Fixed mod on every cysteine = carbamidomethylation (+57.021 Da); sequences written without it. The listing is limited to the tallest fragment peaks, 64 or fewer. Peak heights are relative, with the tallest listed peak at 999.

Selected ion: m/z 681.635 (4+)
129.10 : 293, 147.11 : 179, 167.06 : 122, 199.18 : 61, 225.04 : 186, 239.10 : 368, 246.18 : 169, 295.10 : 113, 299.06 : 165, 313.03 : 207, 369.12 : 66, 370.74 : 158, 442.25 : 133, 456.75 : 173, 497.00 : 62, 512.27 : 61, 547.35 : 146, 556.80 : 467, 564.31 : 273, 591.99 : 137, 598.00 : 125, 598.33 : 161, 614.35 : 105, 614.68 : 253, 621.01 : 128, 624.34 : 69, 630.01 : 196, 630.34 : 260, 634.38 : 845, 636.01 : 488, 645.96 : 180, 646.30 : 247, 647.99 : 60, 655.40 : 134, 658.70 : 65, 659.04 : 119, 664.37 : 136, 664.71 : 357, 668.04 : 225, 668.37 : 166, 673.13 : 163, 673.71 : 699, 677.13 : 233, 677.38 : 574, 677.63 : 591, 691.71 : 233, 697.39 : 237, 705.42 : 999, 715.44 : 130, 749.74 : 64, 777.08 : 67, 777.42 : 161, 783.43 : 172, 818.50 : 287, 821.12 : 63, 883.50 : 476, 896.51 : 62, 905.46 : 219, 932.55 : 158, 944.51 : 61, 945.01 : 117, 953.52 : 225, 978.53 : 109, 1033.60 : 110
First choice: EKRGLALDGKLKHEDTNLASSTIVK
Reliability: probable
Close rivals: none
Explained intensity: 56%
Taxon: Homo sapiens
Stretches of unproven order: E1-A6, G9-D15, S21-I23
Peaks accounted for: y(1)-18 (129.10) | y(1) (147.11) | y(2) (246.18) | b(8)^2+ (442.25) | y(5) (547.35) | b(15)^3+ (564.31) | b(16)^3+ (598.00) | b(16)^3+ iso1 (598.33) | y(17)^3+ (614.35) | y(6) (634.38) | b(17)^3+ (636.01) | b(6) (655.40) | b(18)^3+ (673.71) | precursor-18^4+ (677.13) | precursor-17^4+ (677.38) | precursor-17^4+ iso1 (677.63) | b(19)^3+ (697.39) | y(7) (705.42) | y(8) (818.50) | b(8) (883.50) | y(9) (932.55) | b(17)-18^2+ (944.51) | b(17)-18^2+ iso1 (945.01) | b(17)^2+ (953.52) | y(18)^2+ (978.53) | y(10) (1033.60)

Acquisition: The sample is from Homo sapiens. The peptides come from proteins digested with trypsin. The fragmentation method was HCD.